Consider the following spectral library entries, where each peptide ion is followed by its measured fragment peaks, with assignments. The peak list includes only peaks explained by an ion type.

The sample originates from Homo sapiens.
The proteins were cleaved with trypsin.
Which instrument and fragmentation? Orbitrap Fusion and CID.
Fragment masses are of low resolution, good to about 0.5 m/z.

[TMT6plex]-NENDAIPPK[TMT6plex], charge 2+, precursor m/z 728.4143
344.19, 6 = b1
376.22, 44 = y1
377.09, 5 = y1 13C
473.33, 11 = y2 or b2
570.42, 100 = y3
571.36, 20 = y3 13C
685.24, 6 = b4-NH3
702.39, 29 = b4
703.33, 6 = b4 13C
719.34, 21 = precursor-H2O++
754.43, 12 = y5
773.36, 26 = b5
774.24, 7 = b5 13C
858.48, 11 = a6
886.39, 76 = b6
887.33, 24 = b6 13C
Confidence: high